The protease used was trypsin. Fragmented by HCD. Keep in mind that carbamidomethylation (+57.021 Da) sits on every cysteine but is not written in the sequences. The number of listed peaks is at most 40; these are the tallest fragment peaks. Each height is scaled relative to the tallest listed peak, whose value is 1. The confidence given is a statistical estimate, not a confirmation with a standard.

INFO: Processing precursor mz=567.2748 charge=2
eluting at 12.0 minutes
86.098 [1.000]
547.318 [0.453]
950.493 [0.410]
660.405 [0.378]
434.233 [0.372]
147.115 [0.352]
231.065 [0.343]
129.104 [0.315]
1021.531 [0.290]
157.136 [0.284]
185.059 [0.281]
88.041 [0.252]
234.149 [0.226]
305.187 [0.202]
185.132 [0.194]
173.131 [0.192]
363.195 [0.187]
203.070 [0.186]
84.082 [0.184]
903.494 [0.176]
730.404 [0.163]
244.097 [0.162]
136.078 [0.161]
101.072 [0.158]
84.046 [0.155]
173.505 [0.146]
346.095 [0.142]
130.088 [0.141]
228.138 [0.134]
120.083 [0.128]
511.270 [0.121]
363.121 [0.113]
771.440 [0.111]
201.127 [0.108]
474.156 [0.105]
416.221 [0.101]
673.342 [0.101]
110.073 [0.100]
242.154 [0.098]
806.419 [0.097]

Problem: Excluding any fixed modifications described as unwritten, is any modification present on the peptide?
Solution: No.

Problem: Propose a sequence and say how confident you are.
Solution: DDDQLIEASK
Conf.: 0.99

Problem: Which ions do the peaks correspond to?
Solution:
84.046 → imm. E-18
84.082 → imm. K-17
86.098 → imm. L/I
88.041 → a(1)
101.072 → imm. Q
129.104 → y(1)-18
130.088 → y(1)-17
147.115 → y(1)
203.070 → a(2)
231.065 → b(2)
234.149 → y(2)
242.154 → internal QL
244.097 → internal DQ
305.187 → y(3)
346.095 → b(3)
416.221 → y(4)-18
434.233 → y(4)
474.156 → b(4)
547.318 → y(5)
660.405 → y(6)
771.440 → y(7)-17
903.494 → y(8)

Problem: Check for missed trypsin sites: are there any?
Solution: No missed cleavages.

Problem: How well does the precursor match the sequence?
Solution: Theoretical m/z = 567.2697, thus error = +9.0 ppm.